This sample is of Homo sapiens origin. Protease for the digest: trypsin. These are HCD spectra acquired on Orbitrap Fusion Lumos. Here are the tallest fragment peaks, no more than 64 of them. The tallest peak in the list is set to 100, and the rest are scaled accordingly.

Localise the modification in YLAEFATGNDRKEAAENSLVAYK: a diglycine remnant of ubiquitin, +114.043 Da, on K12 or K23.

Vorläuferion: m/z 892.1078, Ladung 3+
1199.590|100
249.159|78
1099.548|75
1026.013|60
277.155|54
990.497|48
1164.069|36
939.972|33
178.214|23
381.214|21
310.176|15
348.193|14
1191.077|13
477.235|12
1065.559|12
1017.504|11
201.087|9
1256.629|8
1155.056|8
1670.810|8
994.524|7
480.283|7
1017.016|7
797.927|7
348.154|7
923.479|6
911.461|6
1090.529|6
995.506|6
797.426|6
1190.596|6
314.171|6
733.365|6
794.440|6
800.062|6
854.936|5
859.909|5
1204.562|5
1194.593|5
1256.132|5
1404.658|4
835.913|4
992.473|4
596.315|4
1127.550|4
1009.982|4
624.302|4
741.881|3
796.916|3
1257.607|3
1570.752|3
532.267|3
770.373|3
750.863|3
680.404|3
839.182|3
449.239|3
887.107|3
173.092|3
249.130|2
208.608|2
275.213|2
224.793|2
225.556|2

The site turns out to be K12: YLAEFATGNDRK[GG]EAAENSLVAYK. For y2 at 310.176, y3 at 381.214 and y10 at 1065.559, K12 gives a match and placement on K23 gives none.

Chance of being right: 0.99
Assigned peaks: {"y21^2": 1199.590, "a2": 249.159, "y19^2": 1099.548, "y18^2": 1026.013, "b2": 277.155, "y17^2": 990.497, "y20^2": 1164.069, "y16^2": 939.972, "y3": 381.214, "y2": 310.176, "b3": 348.193, "y21-17^2": 1191.077, "b4": 477.235, "y10": 1065.559, "y18-17^2": 1017.504, "AE internal": 201.087, "y22^2 isotope": 1256.629, "y20-18^2": 1155.056, "y9": 994.524, "y4": 480.283, "y18-18^2": 1017.016, "AEF internal": 348.154, "y8": 923.479, "y15^2": 911.461, "LAE internal": 314.171, "y7": 794.440, "y21^3": 800.062, "y11": 1194.593, "y22^2": 1256.132, "b5": 624.302, "y6": 680.404, "a4": 449.239, "AT internal": 173.092}